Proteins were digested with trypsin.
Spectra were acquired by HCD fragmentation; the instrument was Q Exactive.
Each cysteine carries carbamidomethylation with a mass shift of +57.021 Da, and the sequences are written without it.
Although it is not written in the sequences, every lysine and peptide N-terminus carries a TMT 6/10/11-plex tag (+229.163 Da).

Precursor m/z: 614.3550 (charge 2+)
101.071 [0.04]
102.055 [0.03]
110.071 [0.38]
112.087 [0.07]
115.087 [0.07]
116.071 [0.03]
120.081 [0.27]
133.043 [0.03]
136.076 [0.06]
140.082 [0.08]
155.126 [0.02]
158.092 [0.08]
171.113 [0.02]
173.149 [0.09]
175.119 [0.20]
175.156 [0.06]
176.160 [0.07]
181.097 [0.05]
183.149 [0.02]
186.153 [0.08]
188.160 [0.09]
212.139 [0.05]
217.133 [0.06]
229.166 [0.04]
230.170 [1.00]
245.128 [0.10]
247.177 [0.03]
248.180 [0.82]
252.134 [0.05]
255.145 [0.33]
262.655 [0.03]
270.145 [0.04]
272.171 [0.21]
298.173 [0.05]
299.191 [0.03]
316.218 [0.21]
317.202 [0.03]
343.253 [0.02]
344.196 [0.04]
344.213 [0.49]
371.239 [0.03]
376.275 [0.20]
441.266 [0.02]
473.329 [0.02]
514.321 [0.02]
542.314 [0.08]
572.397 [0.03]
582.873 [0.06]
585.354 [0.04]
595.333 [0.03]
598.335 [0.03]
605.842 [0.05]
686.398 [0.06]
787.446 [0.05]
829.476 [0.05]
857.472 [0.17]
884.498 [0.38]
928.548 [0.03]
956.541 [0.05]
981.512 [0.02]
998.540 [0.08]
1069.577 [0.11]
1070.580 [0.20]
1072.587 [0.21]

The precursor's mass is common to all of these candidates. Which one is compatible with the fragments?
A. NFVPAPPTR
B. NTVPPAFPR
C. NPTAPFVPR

Choice C, NPTAPFVPR. Count the b and y ions that match: 3 for A, 5 for B and 11 for C.

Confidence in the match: confident, 99%
Fragment matches: 230.170 tag ion | 344.213 b1 | 884.498 y8 | 255.145 y2-NH3 | 120.081 imm. F | 272.171 y2 | 316.218 a1 | 175.119 y1 | 857.472 b6 | 542.314 b3 | 158.092 y1-NH3 | 112.087 imm. R-NH3 | 686.398 y6 | 956.541 b7 | 605.842 precursor-NH3++ | 829.476 a6 | 252.134 internal PTA-H2O | 787.446 y7 | 344.196 internal PFV | 270.145 internal PTA | 371.239 y3 | 928.548 a7 | 598.335 y5-NH3 | 514.321 a3 | 441.266 b2